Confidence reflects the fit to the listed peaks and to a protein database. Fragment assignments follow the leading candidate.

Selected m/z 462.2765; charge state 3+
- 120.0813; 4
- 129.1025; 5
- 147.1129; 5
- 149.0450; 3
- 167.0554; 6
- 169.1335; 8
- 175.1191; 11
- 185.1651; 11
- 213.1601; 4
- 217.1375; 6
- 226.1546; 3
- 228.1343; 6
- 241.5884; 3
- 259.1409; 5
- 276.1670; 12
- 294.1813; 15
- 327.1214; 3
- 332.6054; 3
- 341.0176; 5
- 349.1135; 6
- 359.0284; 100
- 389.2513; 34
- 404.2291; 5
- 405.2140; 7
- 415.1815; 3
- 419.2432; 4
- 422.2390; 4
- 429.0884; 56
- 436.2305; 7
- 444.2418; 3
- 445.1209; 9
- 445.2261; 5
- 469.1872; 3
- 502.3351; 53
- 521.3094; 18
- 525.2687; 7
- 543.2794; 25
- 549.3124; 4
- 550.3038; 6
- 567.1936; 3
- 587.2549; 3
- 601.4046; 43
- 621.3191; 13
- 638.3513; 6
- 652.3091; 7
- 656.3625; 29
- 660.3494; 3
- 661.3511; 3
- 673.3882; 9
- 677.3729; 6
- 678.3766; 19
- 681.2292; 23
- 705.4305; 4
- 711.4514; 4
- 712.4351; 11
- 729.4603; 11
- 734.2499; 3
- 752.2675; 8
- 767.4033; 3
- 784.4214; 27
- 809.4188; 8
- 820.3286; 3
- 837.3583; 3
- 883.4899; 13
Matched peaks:
- 175.1191: y1
- 276.1670: y2
- 389.2513: y3
- 502.3351: y4
- 601.4046: y5
- 729.4603: y6
- 226.1546: b2
- 543.2794: b5
- 656.3625: b6
- 784.4214: b7
- 883.4899: b8
- 259.1409: y2-NH3
- 711.4514: y6-H2O
- 712.4351: y6-NH3
- 525.2687: b5-H2O
- 638.3513: b6-H2O
- 185.1651: VL-CO internal
- 213.1601: VL internal
- 228.1343: QV internal
- 415.1815: PTES internal
Best match: KPTESLQVLLTR
Confidence: high, 99%
Molecular formula: C61H109N17O19
Monoisotopic mass: 1383.8086 Da
Bonds covered: 8 of 11
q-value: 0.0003
Protein's organism: Trichoplusia ni
Observed mass: 1383.808 Da

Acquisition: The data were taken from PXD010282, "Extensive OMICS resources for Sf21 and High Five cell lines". Species in the dataset: Spodoptera frugiperda and Trichoplusia ni. Conditions of this sample: strain: High Five; material: cells; extract: tryptic peptides, high pH reversed-phase prefractionated; method: MaxQuant Andromeda peak list, HCD FTMS. Digested with trypsin. The peak lists were processed by MaxQuant, which moves fragments of known charge to their 1+ m/z.